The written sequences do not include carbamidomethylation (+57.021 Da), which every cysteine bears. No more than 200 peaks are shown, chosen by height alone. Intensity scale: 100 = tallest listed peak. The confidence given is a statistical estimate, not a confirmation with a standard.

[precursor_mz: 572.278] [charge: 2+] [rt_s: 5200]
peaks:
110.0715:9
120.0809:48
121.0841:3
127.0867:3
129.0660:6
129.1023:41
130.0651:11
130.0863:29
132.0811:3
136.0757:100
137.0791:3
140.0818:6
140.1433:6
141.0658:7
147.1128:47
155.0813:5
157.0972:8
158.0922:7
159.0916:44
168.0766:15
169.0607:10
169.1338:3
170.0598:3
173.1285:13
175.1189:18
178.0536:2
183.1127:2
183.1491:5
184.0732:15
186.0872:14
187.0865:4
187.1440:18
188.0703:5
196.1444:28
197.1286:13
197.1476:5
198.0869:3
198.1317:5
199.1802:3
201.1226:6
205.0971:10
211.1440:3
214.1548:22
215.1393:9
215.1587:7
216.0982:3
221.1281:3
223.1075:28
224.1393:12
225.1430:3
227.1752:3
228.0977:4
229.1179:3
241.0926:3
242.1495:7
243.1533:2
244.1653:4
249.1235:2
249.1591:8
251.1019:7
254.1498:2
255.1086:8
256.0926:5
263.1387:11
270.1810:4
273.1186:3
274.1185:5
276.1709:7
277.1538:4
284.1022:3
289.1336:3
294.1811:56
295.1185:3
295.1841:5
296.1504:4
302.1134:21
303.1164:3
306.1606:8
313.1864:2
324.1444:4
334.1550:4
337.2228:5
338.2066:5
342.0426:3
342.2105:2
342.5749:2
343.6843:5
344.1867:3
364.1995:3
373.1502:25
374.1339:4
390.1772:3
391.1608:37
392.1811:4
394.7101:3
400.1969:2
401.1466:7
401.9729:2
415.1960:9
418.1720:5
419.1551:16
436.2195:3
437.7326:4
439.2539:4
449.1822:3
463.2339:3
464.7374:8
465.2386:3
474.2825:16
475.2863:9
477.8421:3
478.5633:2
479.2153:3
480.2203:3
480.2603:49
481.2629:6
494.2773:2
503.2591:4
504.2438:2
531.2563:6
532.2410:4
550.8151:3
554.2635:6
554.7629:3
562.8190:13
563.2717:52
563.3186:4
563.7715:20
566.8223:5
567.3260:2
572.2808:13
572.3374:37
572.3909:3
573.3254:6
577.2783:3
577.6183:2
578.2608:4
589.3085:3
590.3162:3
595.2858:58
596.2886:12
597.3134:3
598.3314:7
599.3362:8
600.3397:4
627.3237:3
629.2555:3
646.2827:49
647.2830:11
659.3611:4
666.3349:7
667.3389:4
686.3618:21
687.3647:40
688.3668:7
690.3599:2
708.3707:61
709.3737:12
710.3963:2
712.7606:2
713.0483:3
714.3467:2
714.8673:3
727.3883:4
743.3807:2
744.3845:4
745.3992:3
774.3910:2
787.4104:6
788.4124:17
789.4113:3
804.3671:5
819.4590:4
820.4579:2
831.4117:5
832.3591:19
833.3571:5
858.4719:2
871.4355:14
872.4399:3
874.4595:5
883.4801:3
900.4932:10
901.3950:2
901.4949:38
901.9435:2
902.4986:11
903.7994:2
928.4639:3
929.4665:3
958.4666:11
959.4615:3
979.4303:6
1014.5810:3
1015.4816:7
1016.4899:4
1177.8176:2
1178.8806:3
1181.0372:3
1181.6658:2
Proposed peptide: QGSYLDWFK [99%]
Elemental formula: C55H74N12O15 | Calculated monoisotopic mass: 1142.5397 Da | Matched intensity: 53% | Bonds covered: 8 of 8 | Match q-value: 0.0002 | From protein: Predicted oxidoreductase (A0A0F7SSW9) | Location: 329-337 | Species: Phaffia rhodozyma | Neutral mass: 1142.541 Da | Residues whose order the peaks leave open: none
Identified fragments:
| m/z | ion |
|---|---|
| 136.0757 | imm Y |
| 708.3707 | y5 |
| 595.2858 | y4 |
| 294.1811 | y2 |
| 563.2717 | precursor-H2O++ |
| 646.2827 | b6-H2O |
| 480.2603 | y3 |
| 120.0809 | imm F |
| 147.1128 | y1 |
| 159.0916 | imm W |
| 129.1023 | y1-H2O |
| 130.0863 | y1-NH3 |
| 223.1075 | internal SY-CO |
| 302.1134 | internal DW |
| 563.7715 | precursor-H2O++ isotope |
| 832.3591 | b7-H2O |
| 419.1551 | b4-NH3 |
| 168.0766 | b2-H2O |
| 871.4355 | y6 |
| 186.0872 | b2 |
| 572.2808 | precursor++ |
| 709.3737 | y5 isotope |
| 596.2886 | y4 isotope |
| 647.2830 | b6-H2O isotope |
| 958.4666 | y7 |
| 169.0607 | b2-NH3 |
| 415.1960 | internal LDW |
| 255.1086 | b3-H2O |
| 306.1606 | internal WF-CO |
| 158.0922 | a2 |
| 1015.4816 | y8 |
| 251.1019 | internal SY |
| 276.1709 | y2-H2O |
| 979.4303 | b8-H2O |
| 481.2629 | y3 isotope |
| 201.1226 | internal LD-CO |
| 531.2563 | b5-H2O |
| 418.1720 | b4-H2O |
| 833.3571 | b7-H2O isotope |
| 256.0926 | b3-NH3 |
| 274.1185 | internal DW-CO |
| 295.1841 | y2 isotope |
| 1016.4899 | y8 isotope |
| 578.2608 | y4-NH3 |
| 334.1550 | internal WF |
| 392.1811 | internal YLD |
| 532.2410 | b5-NH3 |
| 277.1538 | y2-NH3 |
| 137.0791 | imm Y isotope |
| 229.1179 | internal LD |
| 479.2153 | internal SYLD |
| 303.1164 | internal DW isotope |
| 449.1822 | internal DWF |
| 959.4615 | y7 isotope |
| 273.1186 | b3 |
| 436.2195 | y6++ |
| 872.4399 | y6 isotope |
| 121.0841 | imm F isotope |
| 463.2339 | y3-NH3 |
| 577.2783 | y4-H2O |
| 690.3599 | y5-H2O |

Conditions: Organism of origin: Phaffia rhodozyma. Proteins were extracted from 12 h cultures in urea buffer, alkylated with iodoacetamide, digested with trypsin and desalted on C18. K-ε-GG peptides were enriched by antibody. Analysis used nanoLC C18 on a Q Exactive HF-X in positive mode, DDA top20 with HCD. Sample details: strain: CBS 6938; genotype: wild type; material: cells; time: 12 h culture; extract: K-ε-GG ubiquitin remnant peptide enrichment. The sample was digested using trypsin. Acquisition: HCD on Q Exactive HF-X.